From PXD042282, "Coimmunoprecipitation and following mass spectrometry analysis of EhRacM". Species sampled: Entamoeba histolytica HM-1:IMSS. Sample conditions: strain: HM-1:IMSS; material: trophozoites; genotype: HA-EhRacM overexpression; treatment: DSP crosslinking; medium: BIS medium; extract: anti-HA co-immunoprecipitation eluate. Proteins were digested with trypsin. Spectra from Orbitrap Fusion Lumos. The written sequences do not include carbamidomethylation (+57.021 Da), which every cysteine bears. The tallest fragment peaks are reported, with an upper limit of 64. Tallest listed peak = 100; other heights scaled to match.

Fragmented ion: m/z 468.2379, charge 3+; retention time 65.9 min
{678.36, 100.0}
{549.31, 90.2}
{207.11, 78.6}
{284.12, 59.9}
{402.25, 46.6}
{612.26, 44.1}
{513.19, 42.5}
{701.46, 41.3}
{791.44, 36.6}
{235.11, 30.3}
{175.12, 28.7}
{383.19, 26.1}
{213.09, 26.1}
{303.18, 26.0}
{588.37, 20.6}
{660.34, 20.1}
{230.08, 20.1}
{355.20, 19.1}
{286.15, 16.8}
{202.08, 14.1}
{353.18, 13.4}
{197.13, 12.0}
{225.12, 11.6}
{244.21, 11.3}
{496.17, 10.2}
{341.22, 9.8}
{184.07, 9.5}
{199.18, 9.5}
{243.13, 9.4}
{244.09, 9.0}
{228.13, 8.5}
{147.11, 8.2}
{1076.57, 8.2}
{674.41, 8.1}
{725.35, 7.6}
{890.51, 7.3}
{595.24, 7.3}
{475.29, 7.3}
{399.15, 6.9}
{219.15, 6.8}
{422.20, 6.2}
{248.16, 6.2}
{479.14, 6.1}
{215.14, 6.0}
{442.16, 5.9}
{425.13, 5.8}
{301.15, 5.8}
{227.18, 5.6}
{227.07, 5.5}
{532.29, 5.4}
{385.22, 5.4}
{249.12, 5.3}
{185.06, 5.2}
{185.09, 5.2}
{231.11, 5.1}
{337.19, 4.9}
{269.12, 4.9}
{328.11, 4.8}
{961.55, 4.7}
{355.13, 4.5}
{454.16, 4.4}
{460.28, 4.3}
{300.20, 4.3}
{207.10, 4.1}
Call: NDPDAVIEFVQR
P(correct): 99%
Modified residues: none; Chemical formula: C61H95N17O21; Error: +2.2 ppm; Intensity explained: 66%; Bond coverage: 10 of 11; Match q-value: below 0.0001; Observed mass: 1401.692 Da; Order taken from the database: N1-D2
Fragment ions: 175.12: y1, 185.09: int(DP-CO), 202.08: a2, 213.09: int(DP), 215.14: int(IE-CO), 225.12: int(IE-H2O), 228.13: int(VQ), 230.08: b2, 243.13: int(IE), 284.12: int(PDA), 286.15: y2-NH3, 303.18: y2, 328.11: int(DPD), 383.19: int(PDAV), 385.22: y3-NH3, 399.15: int(DPDA), 402.25: y3, 425.13: b4-NH3, 442.16: b4, 496.17: b5-NH3, 513.19: b5, 532.29: y4-NH3, 549.31: y4, 595.24: b6-NH3, 612.26: b6, 660.34: y5-H2O, 678.36: y5, 725.35: b7, 791.44: y6, 890.51: y7, 961.55: y8, 1076.57: y9